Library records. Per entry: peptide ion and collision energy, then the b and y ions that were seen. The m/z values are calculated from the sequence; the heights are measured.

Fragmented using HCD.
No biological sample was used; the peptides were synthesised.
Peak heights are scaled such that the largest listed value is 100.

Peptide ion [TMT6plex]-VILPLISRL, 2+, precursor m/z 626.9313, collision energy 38
132.102,1.00 (y1)
288.203,5.00 (y2)
329.239,87.99 (b1)
349.732,1.00 (y6++)
375.235,7.00 (y3)
442.323,68.02 (b2)
488.319,4.00 (y4)
555.407,100.00 (b3)
561.384,40.99 (b8++)
601.403,2.00 (y5)
652.460,6.00 (b4)
698.456,62.01 (y6)
765.544,64.99 (b5)
811.540,41.99 (y7)
878.628,15.00 (b6)
924.624,60.01 (y8)
965.660,7.00 (b7)

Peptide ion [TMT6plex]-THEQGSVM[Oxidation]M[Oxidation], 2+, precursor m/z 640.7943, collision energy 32
166.053,48.00 (y1)
313.089,100.00 (y2)
331.218,8.00 (b1)
363.193,11.00 (b4++)
391.703,18.99 (b5++)
412.157,7.00 (y3)
435.219,60.01 (b6++)
468.277,21.00 (b2)
484.754,29.00 (b7++)
558.271,52.00 (b8++)
597.319,37.01 (b3)
725.378,38.99 (b4)
782.399,31.01 (b5)
869.431,81.01 (b6)
968.500,81.98 (b7)
1115.535,18.99 (b8)

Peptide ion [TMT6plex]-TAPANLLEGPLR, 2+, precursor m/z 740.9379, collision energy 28
331.218,33.33 (b1)
402.255,100.00 (b2)
442.277,100.00 (y4)
1039.599,66.65 (b8)
1079.621,66.65 (y10)
1150.658,33.33 (y11)

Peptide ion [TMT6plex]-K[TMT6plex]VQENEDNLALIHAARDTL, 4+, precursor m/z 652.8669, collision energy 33
132.102,2.35 (y1)
294.218,2.35 (b1++)
343.752,4.71 (b2++)
392.209,67.04 (y7++)
407.781,7.06 (b3++)
448.751,12.94 (y8++)
472.302,7.06 (b4++)
504.278,3.53 (y4)
505.293,5.88 (y9++)
529.324,9.41 (b5++)
540.812,3.53 (y10++)
575.315,18.82 (y5)
593.845,10.59 (b6++)
646.352,50.59 (y6)
651.359,41.19 (b7++)
654.375,3.53 (y12++)
655.039,5.88 (b13+++)
678.718,3.53 (b14+++)
702.397,1.18 (b15+++)
708.380,100.00 (b8++)
764.922,44.70 (b9++)
783.411,56.49 (y7)
800.441,74.12 (b10++)
856.983,25.88 (b11++)
896.495,16.47 (y8)
913.525,4.71 (b12++)
1009.579,9.41 (y9)
1080.616,4.71 (y10)

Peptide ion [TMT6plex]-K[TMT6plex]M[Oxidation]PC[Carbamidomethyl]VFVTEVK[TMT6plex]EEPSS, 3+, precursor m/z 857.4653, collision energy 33
193.082,12.96 (y2)
290.135,96.29 (y3)
294.218,9.26 (b1++)
367.735,20.38 (b2++)
496.277,42.61 (b4++)
545.811,64.81 (b5++)
587.428,20.38 (b1)
619.346,100.00 (b6++)
668.880,62.96 (b7++)
719.404,24.07 (b8++)
734.464,12.96 (b2)
783.925,35.19 (b9++)
833.459,14.82 (b10++)
905.478,50.00 (y6)
1004.546,35.19 (y7)
1133.589,25.93 (y8)
1141.131,16.67 (b13++)
1234.636,64.81 (y9)
1333.705,18.52 (y10)
1480.773,20.38 (y11)